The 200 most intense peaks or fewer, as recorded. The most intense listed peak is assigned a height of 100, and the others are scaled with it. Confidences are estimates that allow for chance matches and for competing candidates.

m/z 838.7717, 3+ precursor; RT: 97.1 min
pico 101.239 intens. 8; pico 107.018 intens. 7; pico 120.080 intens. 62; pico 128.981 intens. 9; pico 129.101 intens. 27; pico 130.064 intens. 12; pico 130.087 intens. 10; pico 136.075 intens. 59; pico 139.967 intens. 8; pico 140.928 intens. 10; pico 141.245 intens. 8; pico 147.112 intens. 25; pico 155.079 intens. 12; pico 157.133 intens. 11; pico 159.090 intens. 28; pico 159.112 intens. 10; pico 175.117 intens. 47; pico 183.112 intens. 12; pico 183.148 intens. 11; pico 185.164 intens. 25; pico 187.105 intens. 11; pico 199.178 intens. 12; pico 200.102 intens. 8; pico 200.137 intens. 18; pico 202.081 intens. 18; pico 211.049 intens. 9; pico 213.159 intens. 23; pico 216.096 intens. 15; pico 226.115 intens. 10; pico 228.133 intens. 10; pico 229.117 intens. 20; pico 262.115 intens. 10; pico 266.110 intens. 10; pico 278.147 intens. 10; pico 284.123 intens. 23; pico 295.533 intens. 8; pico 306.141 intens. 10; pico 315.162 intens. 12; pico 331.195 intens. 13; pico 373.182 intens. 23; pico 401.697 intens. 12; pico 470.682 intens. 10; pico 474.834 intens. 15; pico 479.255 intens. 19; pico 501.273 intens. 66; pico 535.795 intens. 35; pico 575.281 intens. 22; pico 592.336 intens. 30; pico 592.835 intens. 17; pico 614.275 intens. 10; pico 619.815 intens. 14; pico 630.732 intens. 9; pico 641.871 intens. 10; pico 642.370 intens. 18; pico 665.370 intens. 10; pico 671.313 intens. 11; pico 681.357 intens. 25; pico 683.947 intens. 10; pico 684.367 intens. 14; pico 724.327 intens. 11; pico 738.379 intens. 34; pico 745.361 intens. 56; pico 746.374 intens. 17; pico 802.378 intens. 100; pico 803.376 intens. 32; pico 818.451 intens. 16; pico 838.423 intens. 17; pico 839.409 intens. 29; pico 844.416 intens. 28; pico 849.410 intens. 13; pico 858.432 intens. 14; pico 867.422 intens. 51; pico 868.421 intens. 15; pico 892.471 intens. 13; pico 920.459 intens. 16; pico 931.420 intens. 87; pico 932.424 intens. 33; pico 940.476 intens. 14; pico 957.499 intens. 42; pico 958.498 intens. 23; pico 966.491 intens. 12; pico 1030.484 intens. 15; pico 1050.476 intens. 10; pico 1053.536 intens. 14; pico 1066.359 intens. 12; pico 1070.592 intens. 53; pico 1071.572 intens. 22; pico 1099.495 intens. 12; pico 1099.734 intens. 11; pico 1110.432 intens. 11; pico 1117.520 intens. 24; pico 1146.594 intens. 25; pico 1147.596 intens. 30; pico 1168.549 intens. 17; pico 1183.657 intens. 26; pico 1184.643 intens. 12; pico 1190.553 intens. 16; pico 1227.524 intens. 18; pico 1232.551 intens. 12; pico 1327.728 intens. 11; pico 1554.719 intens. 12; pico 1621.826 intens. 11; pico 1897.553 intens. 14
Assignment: VLNM[Oxidation]VDGVLLLVDSVEGPM[Oxidation]PQTR
ID confidence: confident, 99%
Mods: oxidation on M4 and oxidation on M19
Calculated mass: 2513.2869 Da
Precursor error: +2.5 ppm
Explained intensity: 46%
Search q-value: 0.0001
Source protein: Tr-type G domain-containing protein (AXG93_3661s1100, A0A176VMC3)
Residues: 180-202
Species: Marchantia polymorpha
Observed mass: 2513.293 Da
Order not fixed by the main ion series: V1-L2, N3-G7, P18-M19, P20-T22
Marked peaks:
175.117 y1
501.273 y4
373.182 y6^2
802.378 y7
401.697 y7^2
931.420 y8
1030.484 y9
1117.520 y10
1232.551 y11
213.159 b2
745.361 b7
844.416 b8
957.499 b9
1070.592 b10
1183.657 b11
681.357 y6-CH4SO
738.379 y7-CH4SO
867.422 y8-CH4SO
966.491 y9-CH4SO
1099.495 y10-H2O
1168.549 y11-CH4SO
671.313 b6-NH3
940.476 b9-NH3
1053.536 b10-NH3
185.164 a2
266.110 int EGP-H2O
284.123 int EGP
803.376 y7 isotope
868.421 y8-CH4SO isotope
932.424 y8 isotope
958.498 b9 isotope

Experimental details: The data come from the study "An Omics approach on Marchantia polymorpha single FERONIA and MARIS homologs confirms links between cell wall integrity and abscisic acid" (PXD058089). Sampled organism(s): Marchantia polymorpha. Conditions of this sample: run type: fraction series; material: thallus with rhizoids; pooled conditions: Tak-1, Tak-2, Mpfer-1, Mpmri-1; extract: strong cation exchange fractionation; fraction: SCX fraction 7. Protease for the digest: trypsin. Setup: Q Exactive Plus, HCD.